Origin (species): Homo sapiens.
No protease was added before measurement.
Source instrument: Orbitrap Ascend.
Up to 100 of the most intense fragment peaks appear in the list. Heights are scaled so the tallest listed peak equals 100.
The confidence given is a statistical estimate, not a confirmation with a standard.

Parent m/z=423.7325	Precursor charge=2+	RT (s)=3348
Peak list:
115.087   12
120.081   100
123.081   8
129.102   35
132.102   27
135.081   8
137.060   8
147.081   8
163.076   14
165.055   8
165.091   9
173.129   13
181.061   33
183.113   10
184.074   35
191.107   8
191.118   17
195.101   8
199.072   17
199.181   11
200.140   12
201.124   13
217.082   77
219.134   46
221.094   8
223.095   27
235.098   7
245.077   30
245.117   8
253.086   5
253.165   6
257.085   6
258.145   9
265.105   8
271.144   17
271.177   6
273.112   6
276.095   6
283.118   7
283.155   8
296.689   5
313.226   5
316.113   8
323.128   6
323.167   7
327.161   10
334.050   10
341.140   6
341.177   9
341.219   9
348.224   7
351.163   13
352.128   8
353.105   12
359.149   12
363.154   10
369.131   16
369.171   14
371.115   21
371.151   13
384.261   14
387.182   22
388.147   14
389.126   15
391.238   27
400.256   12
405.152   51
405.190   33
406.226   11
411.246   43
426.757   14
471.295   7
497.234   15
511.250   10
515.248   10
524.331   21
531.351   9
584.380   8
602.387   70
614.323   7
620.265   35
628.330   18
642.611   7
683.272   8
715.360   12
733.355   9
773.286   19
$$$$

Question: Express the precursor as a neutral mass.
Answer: Subtract 1.00728 from the m/z and multiply the result by 2: 845.450 Da.

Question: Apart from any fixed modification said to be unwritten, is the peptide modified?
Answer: No, none.

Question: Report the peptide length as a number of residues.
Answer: Length: 8 residues.

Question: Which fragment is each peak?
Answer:
- y1, 132.102
- y2, 219.134
- y5, 531.351
- y6, 602.387
- b2, 245.077
- b3, 316.113
- b5, 515.248
- b6, 628.330
- b7, 715.360
- y2-18, 201.124
- y6-18, 584.380
- b5-18, 497.234
- a2, 217.082
- int AKA, 271.177
- int AKAL, 384.261
- int KALS, 400.256

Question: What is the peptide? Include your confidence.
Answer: DEAKALSL (0.99)

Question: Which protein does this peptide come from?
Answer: Serine/arginine-rich splicing factor 11 (SRSF11, Q05519), residues 117 to 124.

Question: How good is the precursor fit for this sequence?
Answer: Calc. m/z 423.7320, error +1.2 ppm.

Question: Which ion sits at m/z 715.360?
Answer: You are looking at b7 at m/z 715.360, which corresponds to the first 7 residues (DEAKALS), charge 1+.

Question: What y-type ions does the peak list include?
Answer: y1, y2, y5 and y6.